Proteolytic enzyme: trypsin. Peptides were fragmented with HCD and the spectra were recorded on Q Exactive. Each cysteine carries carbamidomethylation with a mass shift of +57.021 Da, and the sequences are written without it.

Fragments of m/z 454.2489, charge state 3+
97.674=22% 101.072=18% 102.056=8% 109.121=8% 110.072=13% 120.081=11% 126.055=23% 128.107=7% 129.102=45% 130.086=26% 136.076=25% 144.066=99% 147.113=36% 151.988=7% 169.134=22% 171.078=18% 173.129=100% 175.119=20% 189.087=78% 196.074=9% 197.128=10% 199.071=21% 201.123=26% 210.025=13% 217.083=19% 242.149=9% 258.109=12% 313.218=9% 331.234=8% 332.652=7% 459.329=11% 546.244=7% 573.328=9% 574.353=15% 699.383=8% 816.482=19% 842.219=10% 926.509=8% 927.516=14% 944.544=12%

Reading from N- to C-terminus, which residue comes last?
Lysine, written K.

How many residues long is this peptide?
Residues: 12.

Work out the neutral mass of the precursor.
1359.725 Da. Working: subtract the proton mass 1.00728 from the m/z, then multiply by 3.

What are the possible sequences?
DTSIQEIDKAIK (near certain)

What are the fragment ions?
{"immonium Q": 101.072, "immonium E": 102.056, "y(1)-18": 129.102, "y(1)-17": 130.086, "y(1)": 147.113, "a(2)": 189.087, "b(2)-18": 199.071, "b(2)": 217.083, "y(3)": 331.234, "y(4)": 459.329, "y(5)": 574.353, "y(7)": 816.482, "y(8)-17": 927.516, "y(8)": 944.544}